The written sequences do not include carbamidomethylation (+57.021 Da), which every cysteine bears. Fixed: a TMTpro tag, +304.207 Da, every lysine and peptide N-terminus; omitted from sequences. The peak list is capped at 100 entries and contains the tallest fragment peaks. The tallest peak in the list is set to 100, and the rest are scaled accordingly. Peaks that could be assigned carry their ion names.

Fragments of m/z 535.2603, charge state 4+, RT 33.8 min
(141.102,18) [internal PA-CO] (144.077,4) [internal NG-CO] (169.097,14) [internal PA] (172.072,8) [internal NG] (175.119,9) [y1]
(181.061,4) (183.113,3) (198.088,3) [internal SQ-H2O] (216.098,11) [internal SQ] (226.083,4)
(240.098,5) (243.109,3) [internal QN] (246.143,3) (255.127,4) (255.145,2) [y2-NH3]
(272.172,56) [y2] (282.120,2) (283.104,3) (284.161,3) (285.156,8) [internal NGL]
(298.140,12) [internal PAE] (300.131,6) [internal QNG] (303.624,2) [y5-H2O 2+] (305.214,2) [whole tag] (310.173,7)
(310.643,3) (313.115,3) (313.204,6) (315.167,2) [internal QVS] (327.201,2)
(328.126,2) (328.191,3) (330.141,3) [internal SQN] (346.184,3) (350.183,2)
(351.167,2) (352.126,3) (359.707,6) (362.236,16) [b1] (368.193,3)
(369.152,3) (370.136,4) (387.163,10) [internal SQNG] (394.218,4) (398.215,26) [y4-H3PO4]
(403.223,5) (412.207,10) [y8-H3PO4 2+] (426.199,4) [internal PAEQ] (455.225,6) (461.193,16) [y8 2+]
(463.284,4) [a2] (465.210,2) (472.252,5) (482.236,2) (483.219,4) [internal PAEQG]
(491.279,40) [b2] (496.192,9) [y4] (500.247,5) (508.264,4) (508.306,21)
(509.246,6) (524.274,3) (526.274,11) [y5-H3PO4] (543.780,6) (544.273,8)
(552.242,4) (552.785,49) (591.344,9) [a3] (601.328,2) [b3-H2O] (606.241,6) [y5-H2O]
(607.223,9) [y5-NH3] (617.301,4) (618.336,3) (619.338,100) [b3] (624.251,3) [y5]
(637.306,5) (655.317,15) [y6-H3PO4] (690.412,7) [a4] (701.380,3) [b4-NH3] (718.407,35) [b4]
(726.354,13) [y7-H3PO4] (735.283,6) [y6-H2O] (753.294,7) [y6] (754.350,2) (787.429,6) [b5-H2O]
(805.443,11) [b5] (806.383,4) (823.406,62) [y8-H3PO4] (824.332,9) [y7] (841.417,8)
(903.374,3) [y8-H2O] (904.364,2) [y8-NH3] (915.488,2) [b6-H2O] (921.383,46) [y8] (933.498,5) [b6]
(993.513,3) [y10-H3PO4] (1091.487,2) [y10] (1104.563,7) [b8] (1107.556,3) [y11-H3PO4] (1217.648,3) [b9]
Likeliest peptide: GEQVSQNGLPAEQGS[+79.9663]PR
Posterior probability: 0.99
Competing matches: -
Monoisotopic mass: 2137.0126 Da
Precursor error: -0.2 ppm
Share of listed intensity explained: 74%
Protein match: Spectrin beta chain, non-erythrocytic 1 (SPTBN1, Q01082)
Species: Homo sapiens

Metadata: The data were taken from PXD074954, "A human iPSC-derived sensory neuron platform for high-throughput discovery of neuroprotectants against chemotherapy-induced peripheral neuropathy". Biological source: Homo sapiens. Conditions of this sample: run type: fraction series; extract: Fe-NTA phosphopeptide enrichment; fraction: 7. Protease for the digest: trypsin. Spectra from Orbitrap Ascend, fragmentation method HCD.